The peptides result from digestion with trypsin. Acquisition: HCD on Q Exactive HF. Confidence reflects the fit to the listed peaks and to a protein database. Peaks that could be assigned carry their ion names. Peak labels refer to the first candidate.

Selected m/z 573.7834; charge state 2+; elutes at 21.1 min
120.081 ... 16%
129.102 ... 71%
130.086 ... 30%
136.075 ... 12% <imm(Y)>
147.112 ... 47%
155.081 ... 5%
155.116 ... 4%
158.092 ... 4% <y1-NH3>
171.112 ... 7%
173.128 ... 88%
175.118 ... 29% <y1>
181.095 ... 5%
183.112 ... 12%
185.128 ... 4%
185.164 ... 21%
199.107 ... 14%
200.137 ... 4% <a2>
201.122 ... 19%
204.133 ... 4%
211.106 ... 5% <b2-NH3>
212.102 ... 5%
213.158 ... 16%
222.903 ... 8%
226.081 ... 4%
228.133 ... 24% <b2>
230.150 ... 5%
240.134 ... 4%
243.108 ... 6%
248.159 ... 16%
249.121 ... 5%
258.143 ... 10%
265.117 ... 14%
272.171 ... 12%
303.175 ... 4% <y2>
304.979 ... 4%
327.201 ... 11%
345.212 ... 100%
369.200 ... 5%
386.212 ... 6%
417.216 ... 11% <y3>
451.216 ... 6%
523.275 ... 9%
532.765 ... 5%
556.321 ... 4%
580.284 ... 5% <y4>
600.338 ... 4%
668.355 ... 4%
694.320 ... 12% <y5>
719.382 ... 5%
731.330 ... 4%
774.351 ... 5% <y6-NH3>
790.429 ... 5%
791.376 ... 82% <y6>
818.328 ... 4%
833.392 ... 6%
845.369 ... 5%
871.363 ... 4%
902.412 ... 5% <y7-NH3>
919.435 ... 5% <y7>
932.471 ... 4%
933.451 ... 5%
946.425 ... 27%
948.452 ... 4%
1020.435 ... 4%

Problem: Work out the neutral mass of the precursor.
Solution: M = (m/z − 1.00728) × 2 = 1145.552 Da.

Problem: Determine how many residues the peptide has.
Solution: Number of residues: 9.

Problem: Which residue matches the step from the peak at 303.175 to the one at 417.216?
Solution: Subtraction gives 114.041, which matches the residue mass of asparagine (N) (114.043).

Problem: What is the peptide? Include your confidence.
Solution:
  LNQPNYNQR: near certain, 99%

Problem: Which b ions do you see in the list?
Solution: b2.